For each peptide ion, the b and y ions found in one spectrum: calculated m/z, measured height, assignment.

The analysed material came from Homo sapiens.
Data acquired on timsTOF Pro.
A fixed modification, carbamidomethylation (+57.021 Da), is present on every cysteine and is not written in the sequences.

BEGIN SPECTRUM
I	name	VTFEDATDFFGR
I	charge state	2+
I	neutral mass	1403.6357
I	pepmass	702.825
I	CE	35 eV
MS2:
379.209|75 = y(3)+
641.304|39 = y(5)+
742.352|100 = y(6)+
813.389|55 = y(7)+
928.416|73 = y(8)+
1057.458|40 = y(9)+
1204.527|45 = y(10)+
END SPECTRUM

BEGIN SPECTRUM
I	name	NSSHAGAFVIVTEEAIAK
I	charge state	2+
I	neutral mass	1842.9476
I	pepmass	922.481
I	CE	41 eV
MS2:
402.271|38 = y(4)+
426.173|56 = b(4)+
497.210|59 = b(5)+
554.232|5 = b(6)+
625.269|100 = b(7)+
761.404|41 = y(7)+
772.337|70 = b(8)+
871.406|37 = b(9)+
973.556|20 = y(9)+
984.490|52 = b(10)+
1072.625|39 = y(10)+
1083.558|32 = b(11)+
1184.606|25 = b(12)+
1219.693|45 = y(11)+
END SPECTRUM

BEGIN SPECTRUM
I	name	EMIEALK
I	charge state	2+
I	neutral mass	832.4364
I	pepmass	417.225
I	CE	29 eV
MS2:
331.234|58 = y(3)+
374.174|49 = b(3)+
460.277|35 = y(4)+
573.361|100 = y(5)+
704.401|98 = y(6)+
END SPECTRUM

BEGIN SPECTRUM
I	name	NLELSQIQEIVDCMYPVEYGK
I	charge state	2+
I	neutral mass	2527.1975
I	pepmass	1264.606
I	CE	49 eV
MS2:
357.177|34 = b(3)+
367.198|69 = y(3)+
470.261|59 = b(4)+
496.240|54 = y(4)+
557.293|46 = b(5)+
685.352|36 = b(6)+
692.361|100 = y(6)+
798.436|93 = b(7)+
855.425|29 = y(7)+
926.494|66 = b(8)+
986.465|38 = y(8)+
1055.537|30 = b(9)+
1146.496|16 = y(9)+
1168.621|51 = b(10)+
1261.523|28 = y(10)+
1267.689|28 = b(11)+
END SPECTRUM

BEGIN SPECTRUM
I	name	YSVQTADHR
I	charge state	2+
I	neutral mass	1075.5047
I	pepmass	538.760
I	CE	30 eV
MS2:
251.103|11 = b(2)+
312.178|35 = y(2)+
427.205|6 = y(3)+
498.242|8 = y(4)+
579.277|10 = b(5)+
599.290|100 = y(5)+
650.314|9 = b(6)+
727.348|37 = y(6)+
826.417|31 = y(7)+
913.449|25 = y(8)+
END SPECTRUM

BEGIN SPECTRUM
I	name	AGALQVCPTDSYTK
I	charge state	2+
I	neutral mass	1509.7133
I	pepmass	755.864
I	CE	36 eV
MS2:
200.103|100 = b(3)+
313.187|75 = b(4)+
441.246|76 = b(5)+
540.314|37 = b(6)+
613.283|69 = y(5)+
700.345|54 = b(7)+
811.383|72 = y(7)+
971.414|76 = y(8)+
1070.482|44 = y(9)+
1198.541|55 = y(10)+
1311.625|16 = y(11)+
END SPECTRUM

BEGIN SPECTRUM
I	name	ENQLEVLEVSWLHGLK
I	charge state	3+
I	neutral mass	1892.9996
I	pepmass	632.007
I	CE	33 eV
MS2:
244.093|4 = b(2)+
317.218|64 = y(3)+
372.151|36 = b(3)+
377.224|96 = y(6)++
454.277|72 = y(4)+
470.274|41 = y(8)++
485.235|49 = b(4)+
534.795|63 = y(9)++
567.361|83 = y(5)+
591.338|44 = y(10)++
614.278|25 = b(5)+
640.872|100 = y(11)++
705.393|35 = y(12)++
713.346|36 = b(6)+
753.441|35 = y(6)+
761.935|41 = y(13)++
826.430|40 = b(7)+
840.473|22 = y(7)+
874.454|33 = b(15)++
939.541|84 = y(8)+
955.473|27 = b(8)+
1068.584|22 = y(9)+
1181.668|21 = y(10)+
1280.736|24 = y(11)+
END SPECTRUM